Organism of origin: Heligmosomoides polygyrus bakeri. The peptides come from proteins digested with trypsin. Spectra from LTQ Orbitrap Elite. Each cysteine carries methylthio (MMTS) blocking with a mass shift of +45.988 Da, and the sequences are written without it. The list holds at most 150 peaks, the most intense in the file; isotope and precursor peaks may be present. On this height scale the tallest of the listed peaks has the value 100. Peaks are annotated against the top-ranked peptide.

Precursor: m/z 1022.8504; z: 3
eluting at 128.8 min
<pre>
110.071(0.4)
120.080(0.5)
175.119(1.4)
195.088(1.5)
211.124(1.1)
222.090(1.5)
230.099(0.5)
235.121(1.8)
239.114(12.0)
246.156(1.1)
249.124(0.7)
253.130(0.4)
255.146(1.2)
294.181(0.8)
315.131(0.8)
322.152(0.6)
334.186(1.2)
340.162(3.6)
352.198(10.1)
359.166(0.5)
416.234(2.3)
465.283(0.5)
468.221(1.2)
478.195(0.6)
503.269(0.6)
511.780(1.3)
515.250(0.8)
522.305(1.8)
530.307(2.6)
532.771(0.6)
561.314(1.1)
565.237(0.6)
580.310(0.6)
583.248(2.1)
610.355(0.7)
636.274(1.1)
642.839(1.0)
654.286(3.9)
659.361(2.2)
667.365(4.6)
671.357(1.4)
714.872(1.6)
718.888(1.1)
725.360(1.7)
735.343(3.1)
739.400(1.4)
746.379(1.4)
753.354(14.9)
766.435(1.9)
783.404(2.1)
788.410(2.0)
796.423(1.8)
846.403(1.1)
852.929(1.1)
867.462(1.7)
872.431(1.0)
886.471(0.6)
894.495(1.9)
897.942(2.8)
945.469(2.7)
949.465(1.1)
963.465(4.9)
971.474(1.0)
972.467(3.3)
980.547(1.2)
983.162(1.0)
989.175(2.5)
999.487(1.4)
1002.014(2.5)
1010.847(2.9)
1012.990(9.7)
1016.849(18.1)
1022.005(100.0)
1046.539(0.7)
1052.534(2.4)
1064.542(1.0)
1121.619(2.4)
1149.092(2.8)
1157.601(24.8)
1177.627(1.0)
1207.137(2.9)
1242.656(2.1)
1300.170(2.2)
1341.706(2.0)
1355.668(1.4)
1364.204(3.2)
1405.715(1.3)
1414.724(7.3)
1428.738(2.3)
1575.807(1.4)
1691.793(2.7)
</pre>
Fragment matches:
175.119  y1 +R
246.156  y2 +A
530.307  y5 +NGI
667.365  y6 +H
334.186  y6^2
766.435  y7 +V
894.495  y8 +Q
511.780  y9^2 +Q
1121.619  y10 +V
561.314  y10^2
642.839  y11^2 +Y
1341.706  y12 +G
671.357  y12^2
1428.738  y13 +S
714.872  y13^2
1575.807  y14 +F
788.410  y14^2
852.929  y15^2 +E
945.469  y17^2 +GQ
1002.014  y18^2 +L
1052.534  y19^2 +T
1157.601  y21^2 +PL
1207.137  y22^2 +V
1242.656  y23^2 +A
1300.170  y24^2 +D
1364.204  y25^2 +Q
1414.724  y26^2 +T
989.175  y27^3 +H
239.114  b2 +TH
340.162  b3 +T
468.221  b4 +Q
583.248  b5 +D
654.286  b6 +A
753.354  b7 +V
1064.542  b10 +PLT
532.771  b10^2
1177.627  b11 +L
746.379  b14^2 +GQE
503.269  y9-NH3^2
1149.092  y21-NH3^2
1405.715  y26-H2O^2
322.152  b3-H2O
565.237  b5-H2O
636.274  b6-H2O
735.343  b7-H2O
580.310  b11-H2O^2
725.360  a7
1016.849  precursor-H2O^3
315.131  internal QDA
610.355  internal PLTLGQ
110.071  imm H
120.080  imm F
Assignment: THTQDAVPLTLGQEFSGYVQQVHNGIAR (near certain, 99%)
PTMs: none | Precursor mass error: -0.8 ppm | Matched intensity: 48% | Cleavages seen: 23 of 27 | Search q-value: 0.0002 | Species: Heligmosomoides polygyrus | Neutral mass: 3065.529 Da | Order not shown by the fragments: P8-L9, G12-Q13, N24-I26